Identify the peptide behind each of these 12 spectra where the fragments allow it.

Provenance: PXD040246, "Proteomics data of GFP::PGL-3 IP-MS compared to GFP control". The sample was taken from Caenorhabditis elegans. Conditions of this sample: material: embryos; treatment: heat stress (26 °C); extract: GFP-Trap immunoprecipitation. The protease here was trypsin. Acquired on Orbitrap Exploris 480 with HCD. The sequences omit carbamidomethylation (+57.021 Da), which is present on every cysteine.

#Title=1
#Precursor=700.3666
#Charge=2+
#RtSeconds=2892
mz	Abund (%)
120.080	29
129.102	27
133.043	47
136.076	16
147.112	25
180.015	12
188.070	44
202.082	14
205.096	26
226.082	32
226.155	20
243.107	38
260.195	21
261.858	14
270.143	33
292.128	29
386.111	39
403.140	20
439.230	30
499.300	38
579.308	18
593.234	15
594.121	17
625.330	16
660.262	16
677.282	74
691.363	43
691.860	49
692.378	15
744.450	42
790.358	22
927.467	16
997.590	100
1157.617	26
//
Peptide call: QNCPGVIEEILK (probable, 90%)
PTMs: only the fixed ones
Error: +0.7 ppm
Order taken from the database: Q1-N2, P4-V6, I7-I10
Peak identities: 997.59 (y9); 691.86 (p-NH3(2+)); 133.04 (imm C(cam)); 691.36 (p-H2O(2+)); 744.45 (y6); 386.11 (b3-NH3); 243.11 (b2); 499.30 (y9(2+)); 226.08 (b2-NH3); 129.10 (y1-H2O); 1157.62 (y10); 147.11 (y1); 260.20 (y2); 403.14 (b3); 579.31 (y10(2+))

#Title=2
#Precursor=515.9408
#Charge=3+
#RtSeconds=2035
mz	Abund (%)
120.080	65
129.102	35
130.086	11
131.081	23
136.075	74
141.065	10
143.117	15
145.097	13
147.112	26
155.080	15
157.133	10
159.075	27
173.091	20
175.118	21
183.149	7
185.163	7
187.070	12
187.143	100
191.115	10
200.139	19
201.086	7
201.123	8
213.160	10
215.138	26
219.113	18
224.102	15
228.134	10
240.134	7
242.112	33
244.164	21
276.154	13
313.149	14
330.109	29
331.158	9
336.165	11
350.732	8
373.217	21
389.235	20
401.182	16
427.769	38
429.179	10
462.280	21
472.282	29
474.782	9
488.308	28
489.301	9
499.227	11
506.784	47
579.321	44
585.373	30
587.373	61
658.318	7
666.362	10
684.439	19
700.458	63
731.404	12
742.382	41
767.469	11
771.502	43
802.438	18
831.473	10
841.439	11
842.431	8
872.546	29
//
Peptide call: TLFAANSVYPTHPK (probable, 90%)
PTMs: none
Error: +1.2 ppm
Order taken from the database: T1-L2, F3-V8, P10-T11
Peak identities: 187.14 (a2); 136.08 (imm Y); 120.08 (imm F); 579.32 (y5); 742.38 (y6); 129.10 (y1-H2O); 147.11 (y1); 215.14 (b2); 244.16 (y2); 130.09 (y1-NH3); 499.23 (int. YPTH); 336.17 (int. PTH); 191.12 (y3(2+))

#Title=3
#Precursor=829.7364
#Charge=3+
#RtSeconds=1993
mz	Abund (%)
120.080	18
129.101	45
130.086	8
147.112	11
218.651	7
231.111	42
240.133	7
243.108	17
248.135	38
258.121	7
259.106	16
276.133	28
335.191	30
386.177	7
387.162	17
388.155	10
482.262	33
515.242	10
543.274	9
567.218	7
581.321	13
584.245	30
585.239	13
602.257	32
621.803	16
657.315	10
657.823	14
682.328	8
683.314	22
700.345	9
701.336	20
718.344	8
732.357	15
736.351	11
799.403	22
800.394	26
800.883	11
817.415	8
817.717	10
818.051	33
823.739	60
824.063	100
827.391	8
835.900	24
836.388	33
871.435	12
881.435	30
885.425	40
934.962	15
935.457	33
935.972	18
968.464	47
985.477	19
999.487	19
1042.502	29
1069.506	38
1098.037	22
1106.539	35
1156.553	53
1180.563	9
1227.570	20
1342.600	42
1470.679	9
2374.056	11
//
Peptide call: QFQNTVVAEKDASTSGNEVFSTK (confident, 99%)
PTMs: none
Error: -2.1 ppm
Order taken from the database: Q1-F2, A8-E9, G16-E18, S21-T22
Peak identities: 824.06 (p-NH3(3+)); 823.74 (p-H2O(3+)); 1156.55 (y11); 968.46 (y9); 129.10 (y1-H2O); 1342.60 (y13); 885.43 (y17(2+)); 248.14 (a2); 1069.51 (y10); 1106.54 (y21(2+)); 482.26 (y4); 935.46 (y18(2+) 13C); 602.26 (b5-NH3); 335.19 (y3); 881.44 (y8); 1042.50 (y20(2+)); 276.13 (b2); 800.39 (b7-NH3); 835.90 (y16(2+)); 1098.04 (y21-NH3(2+)); 799.40 (b7-H2O); 1227.57 (y12); 701.34 (b6-NH3); 985.48 (y19(2+)); 999.49 (b9-H2O); 120.08 (imm F); 387.16 (b3-NH3); 243.11 (int. QN); 621.80 (b11-H2O(2+)); 259.11 (b2-NH3); 934.96 (y18(2+)); 657.82 (b12-NH3(2+)); 581.32 (y5); 871.44 (b8-NH3); 147.11 (y1); 657.32 (b12-H2O(2+)); 700.35 (b6-H2O); 1470.68 (y14); 130.09 (y1-NH3); 827.39 (y16-NH3(2+)); 817.42 (b7); 718.34 (b6); 258.12 (b2-H2O); 386.18 (b3-H2O)

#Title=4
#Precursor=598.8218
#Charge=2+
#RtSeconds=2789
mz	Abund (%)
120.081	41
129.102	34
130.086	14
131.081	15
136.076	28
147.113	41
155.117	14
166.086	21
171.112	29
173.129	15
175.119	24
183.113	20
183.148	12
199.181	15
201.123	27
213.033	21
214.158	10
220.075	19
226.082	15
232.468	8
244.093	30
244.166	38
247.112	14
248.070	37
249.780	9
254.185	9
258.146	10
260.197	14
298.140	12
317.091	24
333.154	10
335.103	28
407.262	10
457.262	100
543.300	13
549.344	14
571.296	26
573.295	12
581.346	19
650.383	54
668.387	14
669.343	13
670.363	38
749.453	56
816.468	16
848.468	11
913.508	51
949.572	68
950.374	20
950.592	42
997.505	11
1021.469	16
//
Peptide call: SCSLVTAAFLK (confident, 99%)
PTMs: only the fixed ones
Error: +1.6 ppm
Order taken from the database: S1-C2
Peak identities: 949.57 (y9); 749.45 (y7); 650.38 (y6); 120.08 (imm F); 147.11 (y1); 248.07 (b2); 129.10 (y1-H2O); 335.10 (b3); 317.09 (b3-H2O); 220.08 (a2); 130.09 (y1-NH3); 260.20 (y2); 549.34 (y5); 407.26 (y3)

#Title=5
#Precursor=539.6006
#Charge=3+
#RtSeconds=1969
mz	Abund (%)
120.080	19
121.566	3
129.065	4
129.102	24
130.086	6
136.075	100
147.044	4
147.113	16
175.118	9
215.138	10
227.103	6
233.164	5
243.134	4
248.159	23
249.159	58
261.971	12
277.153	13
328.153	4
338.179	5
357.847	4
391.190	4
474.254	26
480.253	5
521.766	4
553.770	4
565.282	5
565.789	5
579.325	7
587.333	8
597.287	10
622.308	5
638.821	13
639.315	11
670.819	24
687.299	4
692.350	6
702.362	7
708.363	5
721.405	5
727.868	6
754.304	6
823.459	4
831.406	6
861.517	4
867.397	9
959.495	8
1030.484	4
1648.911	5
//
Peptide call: YLFSM[Oxidation]KEDIPETK (confident, 99%)
PTMs: oxidation on M5
Error: -0.2 ppm
Order taken from the database: Y1-L2, P10-E11
Peak identities: 136.08 (imm Y); 249.16 (a2); 474.25 (y4); 129.10 (y1-H2O); 670.82 (y11(2+)); 248.16 (y2); 120.08 (imm F); 147.11 (y1); 277.15 (b2); 638.82 (y11-CH4SO(2+)); 597.29 (y10(2+)); 587.33 (y5); 959.50 (y8); 702.36 (y6); 227.10 (int. PE); 130.09 (y1-NH3); 831.41 (y7); 480.25 (y8(2+)); 553.77 (y9(2+))

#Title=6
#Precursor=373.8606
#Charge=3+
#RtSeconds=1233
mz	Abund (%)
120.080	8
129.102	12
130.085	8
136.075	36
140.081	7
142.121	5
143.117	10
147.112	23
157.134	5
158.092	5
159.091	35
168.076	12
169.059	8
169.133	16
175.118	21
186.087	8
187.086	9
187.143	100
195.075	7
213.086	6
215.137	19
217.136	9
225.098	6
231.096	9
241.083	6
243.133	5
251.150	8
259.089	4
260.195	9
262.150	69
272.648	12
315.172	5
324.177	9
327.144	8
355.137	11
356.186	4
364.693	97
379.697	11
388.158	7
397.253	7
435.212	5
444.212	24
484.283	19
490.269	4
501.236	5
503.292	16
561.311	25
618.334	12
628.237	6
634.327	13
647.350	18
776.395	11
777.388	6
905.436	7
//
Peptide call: TLEEYSHLK (confident, 99%)
PTMs: none
Error: -0.7 ppm
Order taken from the database: T1-L2
Peak identities: 187.14 (a2); 136.08 (imm Y); 444.21 (y7-H2O(2+)); 147.11 (y1); 484.28 (y4); 215.14 (b2); 647.35 (y5); 129.10 (y1-H2O); 379.70 (y6-H2O(2+)); 776.40 (y6); 324.18 (y5(2+)); 260.20 (y2); 130.09 (y1-NH3); 397.25 (y3); 905.44 (y7); 388.16 (int. YSH); 315.17 (y5-H2O(2+))

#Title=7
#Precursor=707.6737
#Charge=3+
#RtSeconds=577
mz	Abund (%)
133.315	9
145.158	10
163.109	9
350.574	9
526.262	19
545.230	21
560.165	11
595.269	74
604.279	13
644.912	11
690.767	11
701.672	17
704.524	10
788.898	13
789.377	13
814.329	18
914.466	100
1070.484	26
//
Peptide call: GTDRDPGDQKHPTTSQQPR (possible, 60%)
Peak identities: 914.47 (y8); 595.27 (b11-H2O(2+)); 1070.48 (b10); 545.23 (b5); 526.26 (y9(2+)); 814.33 (b8); 701.67 (p-H2O(3+)); 604.28 (b11(2+)); 788.90 (y14(2+))

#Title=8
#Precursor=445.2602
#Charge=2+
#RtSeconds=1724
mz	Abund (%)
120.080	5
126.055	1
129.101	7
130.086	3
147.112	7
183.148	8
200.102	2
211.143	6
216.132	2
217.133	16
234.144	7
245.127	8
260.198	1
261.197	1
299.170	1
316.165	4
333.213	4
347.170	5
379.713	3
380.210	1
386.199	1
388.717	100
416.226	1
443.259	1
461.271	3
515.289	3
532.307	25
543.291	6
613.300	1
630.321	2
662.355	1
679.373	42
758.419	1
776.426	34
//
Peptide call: IPFAQVSK (confident, 99%)
PTMs: none
Error: -1.2 ppm
Order taken from the database: none
Peak identities: 388.72 (y7(2+)); 679.37 (y6); 776.43 (y7); 532.31 (y5); 217.13 (int. PF-CO); 183.15 (a2); 245.13 (int. PF); 234.14 (y2); 129.10 (y1-H2O); 147.11 (y1); 543.29 (int. PFAQV); 211.14 (b2); 347.17 (int. FAQ); 120.08 (imm F); 333.21 (y3); 316.17 (int. PFA); 461.27 (y4); 130.09 (y1-NH3); 379.71 (y7-H2O(2+)); 630.32 (int. PFAQVS); 200.10 (int. AQ); 216.13 (y2-H2O); 662.36 (y6-NH3); 443.26 (y4-H2O); 299.17 (int. AQV); 758.42 (y7-H2O); 386.20 (int. AQVS)

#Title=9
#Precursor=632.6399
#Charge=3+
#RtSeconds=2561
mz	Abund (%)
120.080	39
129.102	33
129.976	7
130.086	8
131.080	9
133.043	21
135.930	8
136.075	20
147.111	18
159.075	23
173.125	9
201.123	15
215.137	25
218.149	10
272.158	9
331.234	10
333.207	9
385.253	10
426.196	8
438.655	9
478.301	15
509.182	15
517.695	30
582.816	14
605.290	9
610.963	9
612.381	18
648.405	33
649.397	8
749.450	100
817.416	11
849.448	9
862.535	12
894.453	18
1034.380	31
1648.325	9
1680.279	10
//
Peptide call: TGCDKNENDITGIFLAK (probable, 90%)
PTMs: only the fixed ones
Error: -6.1 ppm
Order taken from the database: T1-G2, C3-D9, G12-I13
Peak identities: 749.45 (y7); 120.08 (imm F); 648.41 (y6); 129.10 (y1-H2O); 1034.38 (b9); 517.70 (b9(2+)); 215.14 (int. IT); 159.08 (b2); 133.04 (imm C(cam)); 147.11 (y1); 201.12 (y2-NH3); 509.18 (b9-NH3(2+)); 478.30 (y4); 862.54 (y8); 331.23 (y3); 218.15 (y2); 272.16 (int. ITG); 131.08 (a2); 130.09 (y1-NH3)

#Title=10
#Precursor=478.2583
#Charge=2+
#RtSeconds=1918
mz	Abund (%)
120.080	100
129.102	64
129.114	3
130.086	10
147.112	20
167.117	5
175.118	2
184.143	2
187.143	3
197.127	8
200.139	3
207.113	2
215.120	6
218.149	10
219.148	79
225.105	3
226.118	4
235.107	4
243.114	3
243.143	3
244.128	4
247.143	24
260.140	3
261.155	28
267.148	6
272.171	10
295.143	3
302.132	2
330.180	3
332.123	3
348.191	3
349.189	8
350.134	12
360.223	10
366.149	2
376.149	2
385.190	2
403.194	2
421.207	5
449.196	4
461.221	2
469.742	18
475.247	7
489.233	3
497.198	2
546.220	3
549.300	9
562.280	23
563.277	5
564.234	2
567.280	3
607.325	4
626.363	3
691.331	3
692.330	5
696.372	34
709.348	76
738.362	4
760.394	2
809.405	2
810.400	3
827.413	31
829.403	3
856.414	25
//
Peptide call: KMFSLMAK (confident, 99%)
PTMs: none
Error: -1.1 ppm
Order taken from the database: S4-L5
Peak identities: 120.08 (imm F); 129.10 (y1-H2O); 696.37 (y6); 827.41 (y7); 147.11 (y1); 469.74 (p-NH3(2+)); 130.09 (y1-NH3); 218.15 (y2); 549.30 (y5); 349.19 (y3); 607.33 (b5); 738.36 (b6); 243.11 (b2-NH3); 200.14 (y2-H2O); 330.18 (int. FSL-H2O); 260.14 (b2); 348.19 (int. FSL); 809.41 (b7); 366.15 (int. MFS)

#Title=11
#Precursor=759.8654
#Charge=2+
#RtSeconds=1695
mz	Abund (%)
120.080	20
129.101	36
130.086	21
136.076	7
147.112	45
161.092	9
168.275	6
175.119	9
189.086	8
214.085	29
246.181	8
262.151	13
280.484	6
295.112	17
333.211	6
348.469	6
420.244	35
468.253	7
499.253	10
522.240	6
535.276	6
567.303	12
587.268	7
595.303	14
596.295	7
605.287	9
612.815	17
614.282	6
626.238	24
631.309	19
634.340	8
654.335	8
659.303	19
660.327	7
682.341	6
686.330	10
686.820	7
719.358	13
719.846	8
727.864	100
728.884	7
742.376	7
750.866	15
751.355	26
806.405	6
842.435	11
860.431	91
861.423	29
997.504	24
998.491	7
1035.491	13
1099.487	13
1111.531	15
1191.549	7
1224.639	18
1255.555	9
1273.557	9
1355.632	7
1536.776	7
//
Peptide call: FM[Oxidation]LNHPEVDSSVK (confident, 99%)
PTMs: oxidation on M2
Error: -1.4 ppm
Order taken from the database: P6-E7
Peak identities: 727.86 (p-CH4SO(2+)); 860.43 (y8); 147.11 (y1); 129.10 (y1-H2O); 420.24 (y4); 751.36 (p-NH3(2+)); 997.50 (y9); 130.09 (y1-NH3); 120.08 (imm F); 659.30 (b5); 1224.64 (y11); 612.82 (y11(2+)); 295.11 (b2); 750.87 (p-H2O(2+)); 1111.53 (y10); 595.30 (b5-CH4SO); 1099.49 (b9); 1035.49 (b9-CH4SO); 842.44 (y8-H2O); 686.33 (y12(2+)); 499.25 (y9(2+)); 1273.56 (b11); 1255.56 (b11-H2O); 246.18 (y2); 654.34 (y12-CH4SO(2+)); 634.34 (y6); 686.82 (b12(2+)); 522.24 (b4); 333.21 (y3); 535.28 (y5)

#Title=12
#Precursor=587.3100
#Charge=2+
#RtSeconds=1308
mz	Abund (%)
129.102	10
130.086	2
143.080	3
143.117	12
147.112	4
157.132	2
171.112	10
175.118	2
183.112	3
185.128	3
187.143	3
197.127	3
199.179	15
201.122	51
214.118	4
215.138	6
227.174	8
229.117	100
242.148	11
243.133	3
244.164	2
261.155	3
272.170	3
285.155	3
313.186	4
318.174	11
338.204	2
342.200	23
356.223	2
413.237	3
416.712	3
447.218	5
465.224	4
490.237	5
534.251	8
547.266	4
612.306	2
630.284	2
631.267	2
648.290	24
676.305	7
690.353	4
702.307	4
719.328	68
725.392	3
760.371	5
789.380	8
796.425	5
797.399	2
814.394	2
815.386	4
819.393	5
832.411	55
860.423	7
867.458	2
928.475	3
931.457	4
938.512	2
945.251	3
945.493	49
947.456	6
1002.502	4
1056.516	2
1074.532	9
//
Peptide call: VEILANSEGNK (confident, 99%)
PTMs: none
Error: +1.5 ppm
Order taken from the database: none
Peak identities: 229.12 (b2); 719.33 (y7); 832.41 (y8); 201.12 (a2); 945.49 (y9); 648.29 (y6); 342.20 (b3); 199.18 (int. IL-CO); 318.17 (y3); 129.10 (y1-H2O); 1074.53 (y10); 534.25 (y5); 227.17 (int. IL); 215.14 (int. EI-CO); 447.22 (y4); 702.31 (y7-NH3); 815.39 (y8-NH3); 147.11 (y1); 243.13 (int. EI); 928.48 (y9-NH3); 416.71 (y8(2+)); 185.13 (int. LA); 261.16 (y2); 1056.52 (y10-H2O); 130.09 (y1-NH3); 631.27 (y6-NH3); 630.28 (y6-H2O); 157.13 (int. LA-CO); 814.39 (y8-H2O)